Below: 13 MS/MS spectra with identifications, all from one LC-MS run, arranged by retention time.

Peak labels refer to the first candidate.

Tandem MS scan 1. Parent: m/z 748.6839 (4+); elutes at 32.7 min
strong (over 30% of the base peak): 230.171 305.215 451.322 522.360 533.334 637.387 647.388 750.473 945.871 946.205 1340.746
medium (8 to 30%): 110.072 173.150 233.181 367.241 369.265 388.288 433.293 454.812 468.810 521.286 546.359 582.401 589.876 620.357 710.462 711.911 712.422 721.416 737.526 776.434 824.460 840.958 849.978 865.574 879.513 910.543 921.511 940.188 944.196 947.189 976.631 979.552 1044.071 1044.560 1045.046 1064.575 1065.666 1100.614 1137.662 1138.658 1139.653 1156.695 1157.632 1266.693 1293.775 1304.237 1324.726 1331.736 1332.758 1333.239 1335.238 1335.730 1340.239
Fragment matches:
451.322 → y1
522.360 → y2
637.387 → y3
750.473 → y4
879.513 → y5
849.978 → y9++
737.526 → b1
369.265 → b1++
865.574 → b2
433.293 → b2++
468.810 → b3++
1065.666 → b4
533.334 → b4++
589.876 → b5++
1293.775 → b6
647.388 → b6++
711.911 → b7++
776.434 → b8++
840.958 → b9++
620.357 → y3-NH3
712.422 → y7-NH3++
305.215 → intact tag
Candidates, best first: {"[TMTpro]-K[TMTpro]QAELDEEEK[TMTpro]EIDAK[TMTpro]": "99%"}
Molecular formula: C106[13C]28H223N23[15N]8O43
Mass error: +4.9 ppm
Intensity explained: 38%

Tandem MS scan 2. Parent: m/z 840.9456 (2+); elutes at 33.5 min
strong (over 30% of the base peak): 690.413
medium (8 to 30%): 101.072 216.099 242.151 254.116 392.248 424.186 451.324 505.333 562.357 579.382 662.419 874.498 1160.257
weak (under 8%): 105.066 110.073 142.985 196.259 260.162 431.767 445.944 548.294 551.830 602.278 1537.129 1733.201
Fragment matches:
260.162 → y2
392.248 → b1
505.333 → b2
562.357 → b3
690.413 → b4
874.498 → b6
242.151 → y2-H2O
662.419 → a4
216.099 → int SQ
101.072 → Q immonium
Candidates, best first: {"[TMTpro]-SLGQPSSSTAGGSQL": "90%"}
Molecular formula: C63[13C]7H118N18[15N]2O27
Mass error: +6.9 ppm
Intensity explained: 64%

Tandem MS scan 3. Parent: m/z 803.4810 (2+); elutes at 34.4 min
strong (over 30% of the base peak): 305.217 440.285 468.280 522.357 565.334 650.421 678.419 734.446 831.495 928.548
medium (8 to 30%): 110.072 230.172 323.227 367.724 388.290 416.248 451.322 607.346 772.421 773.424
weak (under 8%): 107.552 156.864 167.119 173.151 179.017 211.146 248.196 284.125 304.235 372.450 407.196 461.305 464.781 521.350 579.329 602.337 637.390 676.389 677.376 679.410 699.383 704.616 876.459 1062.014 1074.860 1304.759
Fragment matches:
451.322 → y1
522.357 → y2
637.390 → y3
734.446 → y4
367.724 → y4++
831.495 → y5
416.248 → y5++
928.548 → y6
464.781 → y6++
468.280 → b1
565.334 → b2
678.419 → b3
440.285 → a1
650.421 → a3
211.146 → int PI
284.125 → int PDA
407.196 → int PPPD
305.217 → intact tag
Candidates, best first: {"[TMTpro]-YPIPPPDAK[TMTpro]": "99%"}
Molecular formula: C64[13C]14H122N12[15N]4O19
Mass error: +3.2 ppm
Intensity explained: 77%

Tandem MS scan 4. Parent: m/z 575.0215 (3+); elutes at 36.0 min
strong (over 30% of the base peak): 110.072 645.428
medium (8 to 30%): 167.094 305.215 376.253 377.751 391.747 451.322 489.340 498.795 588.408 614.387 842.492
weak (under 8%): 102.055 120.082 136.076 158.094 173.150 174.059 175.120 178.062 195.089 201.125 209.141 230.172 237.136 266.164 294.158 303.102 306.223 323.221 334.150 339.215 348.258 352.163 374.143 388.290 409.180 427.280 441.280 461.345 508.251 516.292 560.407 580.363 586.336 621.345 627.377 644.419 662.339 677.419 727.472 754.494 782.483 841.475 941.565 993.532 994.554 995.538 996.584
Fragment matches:
451.322 → y1
614.387 → y2
727.472 → y3
842.492 → y4
941.565 → y5
376.253 → b1
489.340 → b2
588.408 → b3
645.428 → b4
782.483 → b5
391.747 → b5++
441.280 → b6++
996.584 → b7
498.795 → b7++
348.258 → a1
461.345 → a2
560.407 → a3
754.494 → a5
167.094 → int GH-CO
195.089 → int GH
209.141 → int HV-CO
237.136 → int HV
294.158 → int VGH
352.163 → int HVD
110.072 → H immonium
136.076 → Y immonium
305.215 → intact tag
Candidates, best first: {"[TMTpro]-AIVGHVDLYK[TMTpro]": "99%"}
Molecular formula: C68[13C]14H133N15[15N]4O20
Mass error: +5.9 ppm
Intensity explained: 80%

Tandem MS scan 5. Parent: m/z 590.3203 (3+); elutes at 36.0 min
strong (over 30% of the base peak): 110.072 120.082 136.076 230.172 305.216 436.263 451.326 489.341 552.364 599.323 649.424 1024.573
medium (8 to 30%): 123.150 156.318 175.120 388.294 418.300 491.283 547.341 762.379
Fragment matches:
451.326 → y1
552.364 → y2
649.424 → y3
436.263 → b1
599.323 → b2
762.379 → b3
136.076 → Y immonium
305.216 → intact tag
Candidates, best first: {"[TMTpro]-MYYSGVDPTK[TMTpro]": "99%"}
Molecular formula: C68[13C]14H127N13[15N]4O23S
Mass error: +1.6 ppm
Intensity explained: 49%

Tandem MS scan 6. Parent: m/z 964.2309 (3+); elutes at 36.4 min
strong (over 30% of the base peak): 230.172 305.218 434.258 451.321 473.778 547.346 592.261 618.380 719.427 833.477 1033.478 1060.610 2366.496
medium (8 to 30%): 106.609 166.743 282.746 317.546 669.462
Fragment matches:
451.321 → y1
434.258 → b1
547.346 → b2
618.380 → b3
719.427 → b4
833.477 → b5
1060.610 → b7
305.218 → intact tag
Candidates, best first: {"[TMTpro]-ELATNLNVGTSSSAASSLK[TMTpro]K[TMTpro]": "90%"}
Molecular formula: C106[13C]21H219N27[15N]6O41
Mass error: +4.0 ppm
Intensity explained: 60%

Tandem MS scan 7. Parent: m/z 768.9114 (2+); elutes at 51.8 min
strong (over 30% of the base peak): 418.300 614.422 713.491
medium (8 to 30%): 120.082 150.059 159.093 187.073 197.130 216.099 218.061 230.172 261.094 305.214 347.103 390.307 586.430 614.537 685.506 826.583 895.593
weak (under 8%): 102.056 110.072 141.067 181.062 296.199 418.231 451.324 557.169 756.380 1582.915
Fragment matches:
150.059 → y1
418.300 → b1
614.422 → b3
713.491 → b4
826.583 → b5
261.094 → y2-H2O
895.593 → b6-H2O
390.307 → a1
586.430 → a3
187.073 → int GE
197.130 → int PV
216.099 → int SQ
218.061 → int C[Carbamidomethyl]G
296.199 → int PVV
347.103 → int C[Carbamidomethyl]GE
102.056 → E immonium
305.214 → intact tag
Candidates, best first: {"[TMTpro]-LPVVISQC[Carbamidomethyl]GEM": "99%"}
Molecular formula: C60[13C]7H114N14[15N]2O20S2
Mass error: +4.6 ppm
Intensity explained: 79%

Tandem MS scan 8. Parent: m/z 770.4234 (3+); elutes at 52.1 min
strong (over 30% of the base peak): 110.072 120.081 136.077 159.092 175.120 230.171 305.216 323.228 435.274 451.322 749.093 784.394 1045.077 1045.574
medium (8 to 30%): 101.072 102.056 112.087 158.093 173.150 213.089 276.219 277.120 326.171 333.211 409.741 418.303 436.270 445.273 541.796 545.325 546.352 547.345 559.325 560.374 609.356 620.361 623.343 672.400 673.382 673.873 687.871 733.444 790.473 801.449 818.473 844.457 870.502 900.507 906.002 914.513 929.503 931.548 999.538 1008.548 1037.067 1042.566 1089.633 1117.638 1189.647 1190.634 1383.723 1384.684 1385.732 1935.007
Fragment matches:
175.120 → y1
435.274 → y3
784.394 → y6
673.382 → y8++
844.457 → y12++
929.503 → y14++
158.093 → y1-NH3
445.273 → b2-CH4SO
672.400 → b5-CH4SO
749.093 → p-CH4SO+++
102.056 → E immonium
112.087 → R-NH3 immonium
120.081 → F immonium
305.216 → intact tag
Candidates, best first: {"[TMTpro]-M[Oxidation]GIGGLDK[TMTpro]EFSDIFR": "90%"}
Molecular formula: C91[13C]14H167N21[15N]4O30S
Mass error: +4.4 ppm
Intensity explained: 28%

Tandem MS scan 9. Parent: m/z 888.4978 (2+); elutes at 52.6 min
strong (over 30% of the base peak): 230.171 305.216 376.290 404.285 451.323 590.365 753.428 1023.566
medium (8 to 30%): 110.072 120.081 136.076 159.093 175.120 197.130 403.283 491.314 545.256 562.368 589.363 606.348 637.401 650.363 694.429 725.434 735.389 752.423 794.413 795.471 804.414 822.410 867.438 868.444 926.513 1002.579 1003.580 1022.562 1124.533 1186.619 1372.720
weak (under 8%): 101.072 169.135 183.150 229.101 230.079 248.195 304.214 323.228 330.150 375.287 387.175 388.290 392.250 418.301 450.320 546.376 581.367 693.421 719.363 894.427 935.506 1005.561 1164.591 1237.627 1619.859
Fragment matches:
451.323 → y1
637.401 → y2
694.429 → y3
795.471 → y4
926.513 → y5
1023.566 → y6
1186.619 → y7
1372.720 → y8
404.285 → b1
590.365 → b2
753.428 → b3
1005.561 → y6-H2O
376.290 → a1
562.368 → a2
725.434 → a3
229.101 → int PM
330.150 → int PMT
136.076 → Y immonium
159.093 → W immonium
305.216 → intact tag
Candidates, best first: {"[TMTpro]-VWYPMTGWK[TMTpro]": "99%"}
Molecular formula: C74[13C]14H128N14[15N]4O18S
Mass error: +4.8 ppm
Intensity explained: 57%

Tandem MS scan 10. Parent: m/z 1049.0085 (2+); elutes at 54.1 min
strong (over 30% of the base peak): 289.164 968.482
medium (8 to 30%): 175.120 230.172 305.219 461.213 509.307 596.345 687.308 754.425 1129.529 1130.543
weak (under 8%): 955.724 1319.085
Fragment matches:
175.120 → y1
289.164 → y2
461.213 → y4
687.308 → y6
968.482 → y9
509.307 → b2
596.345 → b3
1129.529 → b7
Candidates, best first: {"[TMTpro]-FGSWMTDPLAPEGDNR": "90%"}
Molecular formula: C86[13C]7H138N22[15N]2O29S
Mass error: +3.2 ppm
Intensity explained: 81%

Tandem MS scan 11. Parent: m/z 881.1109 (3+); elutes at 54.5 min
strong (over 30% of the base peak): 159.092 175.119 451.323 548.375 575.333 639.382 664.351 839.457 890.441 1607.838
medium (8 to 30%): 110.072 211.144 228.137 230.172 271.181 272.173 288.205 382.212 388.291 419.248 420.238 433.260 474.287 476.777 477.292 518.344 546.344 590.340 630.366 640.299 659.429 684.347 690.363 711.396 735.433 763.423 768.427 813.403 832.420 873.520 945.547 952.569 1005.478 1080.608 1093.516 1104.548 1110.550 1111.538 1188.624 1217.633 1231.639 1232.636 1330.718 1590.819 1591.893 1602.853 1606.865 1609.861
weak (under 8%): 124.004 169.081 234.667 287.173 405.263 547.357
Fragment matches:
175.119 → y1
288.205 → y2
630.366 → y5
832.420 → y7
1231.639 → y12
664.351 → b3
763.423 → b4
1111.538 → b7
271.181 → y2-NH3
1093.516 → b7-H2O
159.092 → W immonium
1232.636 → y12 isotope
Candidates, best first: {"[TMTpro]-AC[Carbamidomethyl]QVC[Carbamidomethyl]STWIGSGVVSDLNDLR": "90%"}
Molecular formula: C105[13C]7H182N30[15N]2O37S2
Mass error: +5.6 ppm
Intensity explained: 20%

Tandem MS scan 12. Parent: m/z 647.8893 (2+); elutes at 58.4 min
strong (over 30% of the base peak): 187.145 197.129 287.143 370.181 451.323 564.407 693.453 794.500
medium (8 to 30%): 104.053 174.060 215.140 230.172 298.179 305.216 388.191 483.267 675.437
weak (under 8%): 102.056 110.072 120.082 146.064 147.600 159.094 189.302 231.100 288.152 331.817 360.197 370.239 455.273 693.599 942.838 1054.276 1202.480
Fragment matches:
451.323 → y1
564.407 → y2
693.453 → y3
794.500 → y4
174.060 → b1
287.143 → b2
388.191 → b3
675.437 → y3-H2O
370.181 → b3-H2O
483.267 → b4-H2O
146.064 → a1
360.197 → a3
187.145 → int IT-CO
197.129 → int IT-H2O
215.140 → int IT
231.100 → int TE
102.056 → E immonium
104.053 → M immonium
305.216 → intact tag
Candidates, best first: {"[Acetyl]-MITLTELK[TMTpro]": "99%"}
Molecular formula: C52[13C]7H104N10[15N]2O17S
Mass error: +7.9 ppm
Intensity explained: 85%

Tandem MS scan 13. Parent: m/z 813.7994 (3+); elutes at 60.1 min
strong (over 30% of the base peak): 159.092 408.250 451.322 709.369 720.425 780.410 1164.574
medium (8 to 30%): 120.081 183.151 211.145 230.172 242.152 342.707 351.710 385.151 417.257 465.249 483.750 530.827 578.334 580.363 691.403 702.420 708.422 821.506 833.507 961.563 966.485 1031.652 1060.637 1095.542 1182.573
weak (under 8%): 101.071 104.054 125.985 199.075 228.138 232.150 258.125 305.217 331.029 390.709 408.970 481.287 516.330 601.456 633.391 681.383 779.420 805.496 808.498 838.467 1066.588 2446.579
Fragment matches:
451.322 → y1
580.363 → y2
708.422 → y3
821.506 → y4
1031.652 → y6
516.330 → y6++
465.249 → b1
578.334 → b2
709.369 → b3
780.410 → b4
966.485 → b5
1095.542 → b6
1182.573 → b7
691.403 → y3-NH3
1164.574 → b7-H2O
681.383 → a3
183.151 → int IP-CO
211.145 → int IP
242.152 → int LQ
258.125 → int AW
101.071 → Q immonium
104.054 → M immonium
159.092 → W immonium
305.217 → intact tag
Candidates, best first: {"[TMTpro]-C[Carbamidomethyl]LMAWESIIPLLQEK[TMTpro]": "99%"}
Molecular formula: C99[13C]14H185N21[15N]4O29S2
Mass error: +8.2 ppm
Intensity explained: 62%

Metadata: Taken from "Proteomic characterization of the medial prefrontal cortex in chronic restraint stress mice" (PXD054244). The analysed material came from Mus musculus. Sample conditions: material: medial prefrontal cortex. The digesting enzyme was trypsin. Run on Orbitrap Fusion Lumos.